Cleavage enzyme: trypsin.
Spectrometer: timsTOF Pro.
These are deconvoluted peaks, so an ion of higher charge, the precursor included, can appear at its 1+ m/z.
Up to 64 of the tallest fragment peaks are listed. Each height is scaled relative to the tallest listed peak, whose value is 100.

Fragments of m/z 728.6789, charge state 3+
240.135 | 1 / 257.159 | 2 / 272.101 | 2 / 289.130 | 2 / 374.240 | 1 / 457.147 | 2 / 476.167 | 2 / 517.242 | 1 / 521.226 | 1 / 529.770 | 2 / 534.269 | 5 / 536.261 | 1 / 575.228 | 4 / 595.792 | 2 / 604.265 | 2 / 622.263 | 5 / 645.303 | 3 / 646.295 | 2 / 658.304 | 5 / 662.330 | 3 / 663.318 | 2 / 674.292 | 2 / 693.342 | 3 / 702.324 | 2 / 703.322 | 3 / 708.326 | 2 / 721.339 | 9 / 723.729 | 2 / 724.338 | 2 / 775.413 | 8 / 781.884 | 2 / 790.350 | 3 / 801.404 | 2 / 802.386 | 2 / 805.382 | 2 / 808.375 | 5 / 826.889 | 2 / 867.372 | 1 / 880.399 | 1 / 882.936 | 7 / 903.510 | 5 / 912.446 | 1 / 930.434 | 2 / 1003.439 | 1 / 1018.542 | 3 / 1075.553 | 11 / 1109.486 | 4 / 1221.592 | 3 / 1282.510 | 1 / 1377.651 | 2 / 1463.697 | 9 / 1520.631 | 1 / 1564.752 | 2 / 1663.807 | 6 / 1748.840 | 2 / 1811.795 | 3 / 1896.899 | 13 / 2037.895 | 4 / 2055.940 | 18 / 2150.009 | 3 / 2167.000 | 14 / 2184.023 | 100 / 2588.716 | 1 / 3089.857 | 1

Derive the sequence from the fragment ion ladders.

Precursor neutral mass is 2183.015 Da (m/z 728.6789, charge state 3+).

y series from the C-terminal end, starting value H2O + H+ (19.018):
y 374.240: +355.222 = unidentified residues
y 534.269: +160.029 = C(+57.02)
y 662.330: +128.061 = Q
y 775.413: +113.083 = L/I
y 903.510: +128.097 = K
y 1018.542: +115.032 = D
y 1075.553: +57.011 = G
y 1463.697: +388.144 = unidentified residues
y 1663.807: +200.110 = a gap that could be L/I + S, or T + V
y 2055.940: +392.133 = unidentified residues
From: last y ion; to: whole peptide (MH+); difference: 128.08 = K

From the N-terminus, the b series, with one proton (1.007) as its origin:
b2 289.130: +288.123 = a gap that could be C(+57.02) + K
b4 521.226: +232.096 = a gap that could be M + T
b5 622.263: +101.037 = T
b6 721.339: +99.076 = V
b7 808.375: +87.036 = S
b9 1109.486: +301.111 = a gap that could be D + W

b 289.130 plus y 2055.940 differs from the neutral mass plus two protons by 160.04 = C(+57.02)

Result: KC[Carbamidomethyl]<gap 232.096>TVS<gap 301.111>GDKLQC[Carbamidomethyl]<gap 355.222>, incomplete where a mass is shown. Each L may be isoleucine.

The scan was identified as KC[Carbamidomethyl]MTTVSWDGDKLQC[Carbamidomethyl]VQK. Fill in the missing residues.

232.096 Da is MT, whose residues add up to 232.088.
301.111 Da is WD, whose residues add up to 301.106.
355.222 Da is VQK, whose residues add up to 355.222.
Total: 2183.017 Da calculated, 2183.015 Da from the precursor.

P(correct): 0.99
Ions assigned: [(2184.02, "precursor+"), (2055.94, "y17+"), (1075.55, "y9+"), (721.34, "b6+"), (1463.70, "y12+"), (775.41, "y6+"), (882.94, "y15++"), (1663.81, "y14+"), (808.38, "b7+"), (534.27, "y4+"), (622.26, "b5+"), (903.51, "y7+"), (1109.49, "b9+"), (575.23, "b10-NH3++"), (2037.90, "b17+"), (703.32, "b6-H2O+"), (662.33, "y5+"), (693.34, "a6+"), (1018.54, "y8+"), (790.35, "b7-H2O+"), (645.30, "y5-NH3+"), (604.27, "b5-H2O+"), (257.16, "y2-H2O+"), (529.77, "y9-NH3++"), (289.13, "b2+"), (595.79, "y10++"), (781.88, "y13++"), (374.24, "y3+"), (517.24, "y4-NH3+"), (521.23, "b4+")]